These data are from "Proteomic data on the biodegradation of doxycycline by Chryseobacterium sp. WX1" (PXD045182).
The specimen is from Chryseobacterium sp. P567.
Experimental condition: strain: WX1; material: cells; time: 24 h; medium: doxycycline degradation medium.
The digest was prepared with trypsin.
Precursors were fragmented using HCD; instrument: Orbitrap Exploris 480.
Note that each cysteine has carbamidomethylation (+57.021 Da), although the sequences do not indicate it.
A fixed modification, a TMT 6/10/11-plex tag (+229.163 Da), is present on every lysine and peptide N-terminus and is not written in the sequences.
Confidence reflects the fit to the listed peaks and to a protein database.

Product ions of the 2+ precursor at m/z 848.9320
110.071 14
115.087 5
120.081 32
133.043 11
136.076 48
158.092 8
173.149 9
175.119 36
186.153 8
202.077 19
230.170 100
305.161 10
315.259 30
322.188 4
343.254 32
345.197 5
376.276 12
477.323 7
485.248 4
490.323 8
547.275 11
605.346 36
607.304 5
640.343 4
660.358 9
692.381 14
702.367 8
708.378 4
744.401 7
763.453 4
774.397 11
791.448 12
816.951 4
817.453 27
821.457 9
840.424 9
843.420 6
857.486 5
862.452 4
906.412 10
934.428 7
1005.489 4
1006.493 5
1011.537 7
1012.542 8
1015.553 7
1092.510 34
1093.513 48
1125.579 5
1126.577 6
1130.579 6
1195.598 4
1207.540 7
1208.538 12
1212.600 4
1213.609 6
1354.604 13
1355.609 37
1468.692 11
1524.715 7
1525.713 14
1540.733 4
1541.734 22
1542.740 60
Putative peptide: IFDSVGYNSYFR
How sure: 99%
Molecular formula: C77[13C]4H114N17[15N]O22; Monoisotopic mass: 1695.8460 Da; Mass error: +2.1 ppm; Source protein: TonB-dependent siderophore receptor (EU348_12360, A0A411DNI3); Observed mass: 1695.849 Da; Peptide ends: one end was not made by the enzyme
Ions assigned:
110.071 14 ?
115.087 5 ?
120.081 32 imm. F
133.043 11 ?
136.076 48 imm. Y
158.092 8 y1-NH3
173.149 9 ?
175.119 36 y1
186.153 8 ?
202.077 19 ?
230.170 100 cleaved tag
305.161 10 y2-NH3
315.259 30 a1
322.188 4 y2
343.254 32 b1
345.197 5 ?
376.276 12 ?
477.323 7 ?
485.248 4 y3
490.323 8 b2
547.275 11 ?
605.346 36 b3
607.304 5 ?
640.343 4 ?
660.358 9 ?
692.381 14 b4
702.367 8 ?
708.378 4 ?
744.401 7 ?
763.453 4 a5
774.397 11 ?
791.448 12 b5
816.951 4 ?
817.453 27 ?
821.457 9 ?
840.424 9 precursor-NH3++
843.420 6 ?
857.486 5 ?
862.452 4 ?
906.412 10 y7
934.428 7 ?
1005.489 4 y8
1006.493 5 y8 isotope
1011.537 7 b7
1012.542 8 b7 isotope
1015.553 7 ?
1092.510 34 y9
1093.513 48 ?
1125.579 5 b8
1126.577 6 b8 isotope
1130.579 6 ?
1195.598 4 ?
1207.540 7 y10
1208.538 12 ?
1212.600 4 b9
1213.609 6 b9 isotope
1354.604 13 y11
1355.609 37 ?
1468.692 11 ?
1524.715 7 ?
1525.713 14 ?
1540.733 4 ?
1541.734 22 ?
1542.740 60 ?